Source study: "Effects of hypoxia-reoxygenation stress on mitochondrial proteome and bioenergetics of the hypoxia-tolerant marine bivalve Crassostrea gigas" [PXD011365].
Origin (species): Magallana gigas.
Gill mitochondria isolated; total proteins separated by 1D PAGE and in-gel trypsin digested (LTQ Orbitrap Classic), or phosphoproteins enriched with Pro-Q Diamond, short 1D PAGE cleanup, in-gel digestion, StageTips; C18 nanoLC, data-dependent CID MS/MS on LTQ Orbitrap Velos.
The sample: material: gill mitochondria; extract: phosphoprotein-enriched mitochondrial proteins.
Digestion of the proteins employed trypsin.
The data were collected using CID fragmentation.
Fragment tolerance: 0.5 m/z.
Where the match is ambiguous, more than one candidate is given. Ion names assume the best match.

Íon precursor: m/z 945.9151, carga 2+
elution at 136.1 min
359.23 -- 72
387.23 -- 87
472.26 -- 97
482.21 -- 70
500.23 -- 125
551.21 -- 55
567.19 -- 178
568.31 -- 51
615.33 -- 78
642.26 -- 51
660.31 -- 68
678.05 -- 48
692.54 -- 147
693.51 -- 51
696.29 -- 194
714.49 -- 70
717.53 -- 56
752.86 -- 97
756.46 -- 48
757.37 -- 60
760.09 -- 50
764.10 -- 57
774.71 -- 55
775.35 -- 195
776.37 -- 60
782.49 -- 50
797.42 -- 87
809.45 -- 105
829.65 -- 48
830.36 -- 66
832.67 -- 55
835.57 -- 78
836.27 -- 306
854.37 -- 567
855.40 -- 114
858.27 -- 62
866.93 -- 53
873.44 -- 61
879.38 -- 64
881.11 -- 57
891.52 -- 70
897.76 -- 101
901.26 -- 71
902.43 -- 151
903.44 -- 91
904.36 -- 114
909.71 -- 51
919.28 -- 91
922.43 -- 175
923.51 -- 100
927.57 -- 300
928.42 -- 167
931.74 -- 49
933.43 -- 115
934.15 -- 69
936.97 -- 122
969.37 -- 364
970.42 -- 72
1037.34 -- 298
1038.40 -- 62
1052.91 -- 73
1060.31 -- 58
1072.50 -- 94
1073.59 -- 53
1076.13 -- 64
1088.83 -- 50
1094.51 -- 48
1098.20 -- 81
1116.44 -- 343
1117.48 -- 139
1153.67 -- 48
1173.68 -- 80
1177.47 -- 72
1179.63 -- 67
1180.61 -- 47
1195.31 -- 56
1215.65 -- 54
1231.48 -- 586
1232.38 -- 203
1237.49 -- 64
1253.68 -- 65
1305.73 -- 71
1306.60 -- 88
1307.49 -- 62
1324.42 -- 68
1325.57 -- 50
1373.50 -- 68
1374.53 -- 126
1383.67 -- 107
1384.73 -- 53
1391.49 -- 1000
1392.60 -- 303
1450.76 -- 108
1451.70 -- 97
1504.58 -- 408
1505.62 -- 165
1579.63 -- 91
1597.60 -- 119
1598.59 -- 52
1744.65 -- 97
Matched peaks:
567.19	y4
696.29	y5 +E
797.42	y6 +T
854.37	y7 +G
969.37	y8 +D
1116.44	y9 +F
1231.48	y10 +D
1391.49	y11 +C(+57.02)
1504.58	y12 +L
752.86	y12 2+
809.45	y13 2+ +I
866.93	y14 2+ +D
387.23	b4
500.23	b5 +L
660.31	b6 +C(+57.02)
775.35	b7 +D
922.43	b8 +F
1037.34	b9 +D
1094.51	b10 +G
1195.31	b11 +T
1324.42	b12 +E
1597.60	b14 +C(+57.02)I
1744.65	b15 +F
836.27	y7-H2O
1373.50	y11-H2O
1374.53	y11-NH3
482.21	b5-H2O
642.26	b6-H2O
757.37	b7-H2O
904.36	b8-H2O
1177.47	b11-H2O
1579.63	b14-H2O
359.23	a4
472.26	a5
936.97	precursor-H2O 2+
568.31	y4 isotope
776.37	b7 isotope
855.40	y7 isotope
923.51	b8 isotope
970.42	y8 isotope
1038.40	b9 isotope
1117.48	y9 isotope
1232.38	y10 isotope
1325.57	b12 isotope
1392.60	y11 isotope
1505.62	y12 isotope
1598.59	b14 isotope
Assignment: TGDILC(+57.02)DFDGTEC(+57.02)IFK
Reliability: 0.99
Other contenders: n/a
Modifications: carbamidomethylation on C6 and carbamidomethylation on C13; Mass error: -1.0 ppm; Share of listed intensity explained: 66%; Cleavages seen: 13 of 15; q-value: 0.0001; Observed mass: 1889.816 Da